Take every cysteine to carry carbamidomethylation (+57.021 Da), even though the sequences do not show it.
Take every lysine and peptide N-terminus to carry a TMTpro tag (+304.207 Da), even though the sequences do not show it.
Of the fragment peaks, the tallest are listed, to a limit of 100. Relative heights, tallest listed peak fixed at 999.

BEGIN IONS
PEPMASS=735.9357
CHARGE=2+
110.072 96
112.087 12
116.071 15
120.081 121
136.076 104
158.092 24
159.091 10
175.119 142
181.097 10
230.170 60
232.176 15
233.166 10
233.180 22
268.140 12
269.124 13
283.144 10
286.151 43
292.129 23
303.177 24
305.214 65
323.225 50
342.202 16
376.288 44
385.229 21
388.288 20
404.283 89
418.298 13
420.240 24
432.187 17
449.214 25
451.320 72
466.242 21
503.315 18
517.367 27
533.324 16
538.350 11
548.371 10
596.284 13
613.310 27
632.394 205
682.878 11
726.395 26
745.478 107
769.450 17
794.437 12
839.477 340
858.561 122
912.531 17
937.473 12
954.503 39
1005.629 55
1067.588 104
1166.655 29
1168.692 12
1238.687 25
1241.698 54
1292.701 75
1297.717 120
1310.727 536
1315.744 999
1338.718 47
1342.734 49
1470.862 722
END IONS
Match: VLDILFYQR
Estimated confidence: very strong, 99%
Other candidates: nothing close
PTMs: only the fixed ones
Chemical formula: C64[13C]7H112N14[15N]2O17
Matched intensity: 50%
Backbone bonds with an ion: 8 of 8
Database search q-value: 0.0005
From protein: Rho guanine nucleotide exchange factor 11 (ARHGEF11, A0A9F5MYE5)
Taxon: Python bivittatus
Measured neutral mass: 1469.857 Da
Marked peaks:
112.09	immonium R-NH3
120.08	immonium F
136.08	immonium Y
158.09	y1-NH3
175.12	y1
286.15	y2-NH3
303.18	y2
305.21	whole tag
342.20	int. LDI
376.29	a1
404.28	b1
420.24	y6²⁺
449.21	y3-NH3
466.24	y3
517.37	b2
596.28	y4-NH3
613.31	y4
632.39	b3
726.40	y5
745.48	b4
839.48	y6
858.56	b5
937.47	y7-NH3
954.50	y7
1005.63	b6
1067.59	y8
1168.69	b7
1470.86	parent

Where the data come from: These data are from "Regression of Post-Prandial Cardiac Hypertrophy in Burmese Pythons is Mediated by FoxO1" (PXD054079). Species of origin: Python bivittatus. Enzyme used for proteolysis: trypsin. The experiment used Q Exactive HF-X as its mass spectrometer. Note that fragments of known charge are reported as if singly charged.